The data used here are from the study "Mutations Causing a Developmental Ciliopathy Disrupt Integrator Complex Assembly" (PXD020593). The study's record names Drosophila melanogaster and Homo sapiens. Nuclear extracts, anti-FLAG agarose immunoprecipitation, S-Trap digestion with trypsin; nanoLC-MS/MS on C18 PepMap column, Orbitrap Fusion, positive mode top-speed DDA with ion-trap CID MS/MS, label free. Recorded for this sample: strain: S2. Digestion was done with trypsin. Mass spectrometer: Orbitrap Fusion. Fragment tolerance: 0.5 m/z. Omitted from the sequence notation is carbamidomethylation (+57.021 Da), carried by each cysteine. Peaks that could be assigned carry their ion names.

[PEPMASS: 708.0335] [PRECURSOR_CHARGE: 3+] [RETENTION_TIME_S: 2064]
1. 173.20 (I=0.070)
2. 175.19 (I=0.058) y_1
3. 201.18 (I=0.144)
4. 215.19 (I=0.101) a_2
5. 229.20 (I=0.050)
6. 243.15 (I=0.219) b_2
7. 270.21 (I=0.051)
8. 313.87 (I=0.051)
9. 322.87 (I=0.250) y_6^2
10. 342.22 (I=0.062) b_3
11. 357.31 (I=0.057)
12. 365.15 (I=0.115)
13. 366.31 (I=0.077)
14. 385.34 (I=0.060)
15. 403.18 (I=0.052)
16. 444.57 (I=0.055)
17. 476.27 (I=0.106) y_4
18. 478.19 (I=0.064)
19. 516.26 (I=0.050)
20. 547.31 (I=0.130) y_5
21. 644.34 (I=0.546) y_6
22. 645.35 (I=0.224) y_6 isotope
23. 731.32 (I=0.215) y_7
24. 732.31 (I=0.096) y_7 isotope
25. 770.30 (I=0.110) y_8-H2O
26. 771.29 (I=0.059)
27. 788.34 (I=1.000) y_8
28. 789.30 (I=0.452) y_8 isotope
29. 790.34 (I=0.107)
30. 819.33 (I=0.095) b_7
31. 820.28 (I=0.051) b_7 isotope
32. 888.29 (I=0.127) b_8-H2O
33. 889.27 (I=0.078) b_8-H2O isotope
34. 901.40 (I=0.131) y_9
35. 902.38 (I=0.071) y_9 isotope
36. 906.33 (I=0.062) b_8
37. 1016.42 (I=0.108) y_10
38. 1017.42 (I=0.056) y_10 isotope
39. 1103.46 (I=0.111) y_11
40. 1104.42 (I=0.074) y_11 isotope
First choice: IEVCGFLSLSDIGSPATLSR
Conf.: 99%
Close rivals: none close
PTMs: only the fixed ones
Calculated monoisotopic mass: 2121.0776 Da
Precursor error: +0.5 ppm
Matched intensity: 81%
Bonds covered: 13 of 19
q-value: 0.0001
Protein match: Integrator complex subunit 14 (IntS14, Q9VPY0)
Taxon: Drosophila melanogaster